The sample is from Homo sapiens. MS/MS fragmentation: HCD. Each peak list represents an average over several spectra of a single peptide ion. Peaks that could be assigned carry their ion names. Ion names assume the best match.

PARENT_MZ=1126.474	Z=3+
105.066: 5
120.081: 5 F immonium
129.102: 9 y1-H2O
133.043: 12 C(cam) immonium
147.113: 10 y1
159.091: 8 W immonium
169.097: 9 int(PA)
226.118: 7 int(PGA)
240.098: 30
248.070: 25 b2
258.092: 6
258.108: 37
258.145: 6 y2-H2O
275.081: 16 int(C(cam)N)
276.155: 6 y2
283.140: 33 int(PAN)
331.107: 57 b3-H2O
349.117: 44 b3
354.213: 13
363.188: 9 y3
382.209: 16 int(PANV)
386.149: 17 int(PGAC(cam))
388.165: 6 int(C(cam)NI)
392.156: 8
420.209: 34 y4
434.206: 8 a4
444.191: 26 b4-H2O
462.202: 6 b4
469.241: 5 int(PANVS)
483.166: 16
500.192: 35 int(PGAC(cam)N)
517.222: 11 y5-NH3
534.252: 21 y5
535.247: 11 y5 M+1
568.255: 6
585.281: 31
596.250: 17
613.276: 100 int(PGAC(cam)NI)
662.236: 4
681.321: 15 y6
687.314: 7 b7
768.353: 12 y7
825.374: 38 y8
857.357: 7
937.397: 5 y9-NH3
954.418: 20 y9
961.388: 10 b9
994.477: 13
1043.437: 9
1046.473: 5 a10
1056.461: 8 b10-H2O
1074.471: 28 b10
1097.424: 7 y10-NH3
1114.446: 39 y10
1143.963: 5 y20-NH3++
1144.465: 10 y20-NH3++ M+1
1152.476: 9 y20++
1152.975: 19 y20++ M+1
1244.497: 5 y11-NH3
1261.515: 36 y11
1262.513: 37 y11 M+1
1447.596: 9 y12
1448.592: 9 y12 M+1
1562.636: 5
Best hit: SC(cam)TLPGAC(cam)NIPANVSNC(cam)NWFC(cam)EGSFNGSEK (confidence 0.99)
Formula: C140H209N41O49S4
Share of listed intensity explained: 81%
From protein: Keratin, type I cuticular Ha1 (KRT31, Q15323)
Location: 28-57